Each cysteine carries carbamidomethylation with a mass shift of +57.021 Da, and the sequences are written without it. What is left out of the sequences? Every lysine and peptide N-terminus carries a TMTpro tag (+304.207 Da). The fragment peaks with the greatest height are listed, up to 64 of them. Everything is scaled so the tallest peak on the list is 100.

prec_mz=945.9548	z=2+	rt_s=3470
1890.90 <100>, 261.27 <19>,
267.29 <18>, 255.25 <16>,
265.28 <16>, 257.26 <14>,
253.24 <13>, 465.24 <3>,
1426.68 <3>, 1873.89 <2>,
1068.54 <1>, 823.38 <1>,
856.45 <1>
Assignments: 856.45 is y5, 1068.54 is y7, 1426.68 is y10, 465.24 is b1, 823.38 is b4, 1890.90 is precursor
Proposed sequence: CPTCPDACSSK
Probability correct: 0.90
Also possible: -
Modified residues: only the fixed ones
Calculated monoisotopic mass: 1889.8931 Da
Residues whose order the peaks leave open: P2-C4, P5-D6, A7-K11

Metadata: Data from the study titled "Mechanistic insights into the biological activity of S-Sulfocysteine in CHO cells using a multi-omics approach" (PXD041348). Source species: Cricetulus griseus. Conditions of this sample: run type: fraction series; strain: CHO-K1 GS; material: cells; extract: tryptic peptides, high pH reversed-phase fraction; fraction: fraction 2. Peptides were generated by digestion with trypsin. Instrument for these spectra: timsTOF Pro.